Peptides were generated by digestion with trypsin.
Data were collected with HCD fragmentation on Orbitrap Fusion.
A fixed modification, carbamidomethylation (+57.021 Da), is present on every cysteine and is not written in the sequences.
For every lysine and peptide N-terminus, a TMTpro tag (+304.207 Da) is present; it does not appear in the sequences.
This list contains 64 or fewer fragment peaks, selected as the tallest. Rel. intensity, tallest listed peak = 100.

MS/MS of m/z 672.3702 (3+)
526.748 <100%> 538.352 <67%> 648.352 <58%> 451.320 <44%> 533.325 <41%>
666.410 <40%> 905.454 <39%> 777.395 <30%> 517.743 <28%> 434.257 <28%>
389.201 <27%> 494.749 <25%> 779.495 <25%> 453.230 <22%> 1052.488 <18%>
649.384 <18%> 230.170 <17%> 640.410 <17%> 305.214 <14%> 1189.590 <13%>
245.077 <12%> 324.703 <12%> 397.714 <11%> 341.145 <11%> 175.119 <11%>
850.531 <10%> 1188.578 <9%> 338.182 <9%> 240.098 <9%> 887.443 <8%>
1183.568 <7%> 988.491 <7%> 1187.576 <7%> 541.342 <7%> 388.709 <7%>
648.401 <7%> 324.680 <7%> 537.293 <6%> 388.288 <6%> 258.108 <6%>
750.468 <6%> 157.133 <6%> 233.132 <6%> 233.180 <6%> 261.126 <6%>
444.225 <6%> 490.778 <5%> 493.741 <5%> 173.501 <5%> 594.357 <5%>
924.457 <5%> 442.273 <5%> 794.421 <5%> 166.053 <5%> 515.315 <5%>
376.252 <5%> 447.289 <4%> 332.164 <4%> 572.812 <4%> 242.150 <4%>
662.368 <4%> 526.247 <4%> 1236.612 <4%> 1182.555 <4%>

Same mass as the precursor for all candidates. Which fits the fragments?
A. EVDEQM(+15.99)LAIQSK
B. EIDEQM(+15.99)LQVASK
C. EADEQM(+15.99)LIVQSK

The peptide is EVDEQM(+15.99)LAIQSK (A). Series b and y, matched ions: 12 for A, 4 for B and 4 for C.

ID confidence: 99%
Peak labels:
233.132,internal-M(+15.99)L-CO
240.098,internal-EQ-H2O
242.150,internal-IQ
245.077,internal-DE
258.108,internal-EQ
261.126,internal-M(+15.99)L
305.214,tag ion
324.703,y3-H2O^2+
332.164,internal-M(+15.99)LA
434.257,b1
451.320,y1
515.315,b2-H2O
533.325,b2
538.352,y2
648.352,b3
648.401,y3-H2O
649.384,y3-NH3
666.410,y3
777.395,b4
779.495,y4
850.531,y5
887.443,b5-H2O
905.454,b5
988.491,b6-CH4SO
1052.488,b6
1236.612,b8